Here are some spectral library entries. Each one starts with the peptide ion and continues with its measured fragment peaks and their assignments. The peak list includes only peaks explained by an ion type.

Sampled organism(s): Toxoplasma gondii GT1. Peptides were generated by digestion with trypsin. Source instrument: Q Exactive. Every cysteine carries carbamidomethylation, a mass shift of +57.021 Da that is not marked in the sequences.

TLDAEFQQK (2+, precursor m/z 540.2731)
#1 84.045 / 4 imm. E-H2O
#2 84.081 / 7 imm. K-NH3
#3 86.097 / 19 imm. L/I
#4 101.071 / 10 imm. Q
#5 102.055 / 2 imm. E
#6 120.081 / 5 imm. F
#7 129.102 / 9 y1-H2O
#8 130.086 / 3 y1-NH3
#9 147.113 / 4 y1
#10 159.077 / 4 internal DA-CO
#11 187.072 / 3 internal DA
#12 187.144 / 100 a2
#13 197.128 / 2 b2-H2O
#14 201.123 / 2 internal LD-CO
#15 215.139 / 15 b2
#16 229.119 / 2 internal LD
#17 257.126 / 2 internal QQ
#18 257.161 / 3 y2-H2O
#19 258.145 / 8 y2-NH3
#20 275.172 / 6 y2
#21 276.133 / 4 internal FQ
#22 316.115 / 6 internal DAE
#23 330.165 / 5 b3
#24 385.220 / 5 y3-H2O
#25 386.203 / 5 y3-NH3
#26 403.231 / 3 y3
#27 404.195 / 2 internal FQQ
#28 463.182 / 3 internal DAEF
#29 550.298 / 11 y4
#30 679.341 / 7 y5
#31 750.378 / 11 y6
#32 847.402 / 2 y7-H2O
#33 848.387 / 3 y7-NH3
#34 865.405 / 34 y7
Confidence: 0.99

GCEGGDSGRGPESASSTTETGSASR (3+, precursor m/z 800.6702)
#1 175.119 / 9 y1
#2 190.064 / 15 a2
#3 218.059 / 52 b2
#4 231.098 / 5 internal TE
#5 262.152 / 8 y2
#6 333.190 / 8 y3
#7 347.103 / 20 b3
#8 404.122 / 5 b4
#9 420.220 / 9 y4
#10 446.208 / 5 y9-H2O^2
#11 477.243 / 37 y5
#12 578.289 / 62 y6
#13 623.741 / 10 b13^2
#14 650.249 / 9 b14-H2O^2
#15 659.260 / 8 b14^2
#16 693.768 / 6 b15-H2O^2
#17 702.770 / 9 b15^2
#18 707.331 / 53 y7
#19 808.377 / 73 y8
#20 860.395 / 6 y18-H2O^2
#21 869.405 / 13 y18^2
#22 909.425 / 43 y9
#23 912.914 / 40 y19^2
#24 961.410 / 6 y20-H2O^2
#25 970.426 / 11 y20^2
#26 970.932 / 17 y20^2 M+1
#27 996.455 / 43 y10
#28 998.945 / 30 y21^2
#29 1018.442 / 14 y22-H2O^2
#30 1027.452 / 100 y22^2
#31 1082.973 / 30 y23-H2O^2
#32 1083.483 / 80 y11
#33 1091.976 / 67 y23^2
#34 1154.510 / 11 y12
#35 1159.436 / 12 b12
#36 1241.561 / 13 y13
#37 1317.506 / 12 b14
Confidence: 0.99